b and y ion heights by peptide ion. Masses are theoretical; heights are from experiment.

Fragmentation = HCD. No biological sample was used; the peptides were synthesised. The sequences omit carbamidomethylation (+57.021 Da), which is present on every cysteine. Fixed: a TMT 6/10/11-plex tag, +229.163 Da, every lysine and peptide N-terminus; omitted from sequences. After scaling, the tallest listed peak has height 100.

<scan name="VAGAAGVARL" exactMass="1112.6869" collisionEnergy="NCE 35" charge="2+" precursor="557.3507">
<mzs>132.102 288.203 329.239 400.276 457.297 491.803 515.330 528.334 586.367 599.371 656.393 657.404 714.426 755.461 785.463 826.498</mzs>
<intensities>5 6 67 28 10 49 5 27 9 20 83 23 29 46 100 20</intensities>
<ann>"y1" "y2" "b1" "b2" "b3" "b9^2+" "y5" "b4" "y6" "b5" "b6" "y7" "y8" "b7" "y9" "b8"</ann>
</scan>

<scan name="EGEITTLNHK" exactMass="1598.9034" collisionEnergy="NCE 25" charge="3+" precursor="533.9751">
<mzs>257.171 314.192 370.734 376.276 421.258 471.782 513.335 545.277 612.825 627.378 658.361 740.462 759.409 860.456 973.540 1087.583</mzs>
<intensities>76 63 26 100 21 11 89 24 37 97 24 13 18 45 18 29</intensities>
<ann>"y2^2+" "y3^2+" "y4^2+" "y1" "y5^2+" "y6^2+" "y2" "b3" "b9^2+" "y3" "b4" "y4" "b5" "b6" "b7" "b8"</ann>
</scan>

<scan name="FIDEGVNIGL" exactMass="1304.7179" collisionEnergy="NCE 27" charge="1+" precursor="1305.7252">
<mzs>377.239 416.250 490.323 605.350 734.392 791.414 890.482 929.494 1004.525 1117.609 1174.631</mzs>
<intensities>19 1 31 74 41 28 71 2 78 100 32</intensities>
<ann>"b1" "y4" "b2" "b3" "b4" "b5" "b6" "y9" "b7" "b8" "b9"</ann>
</scan>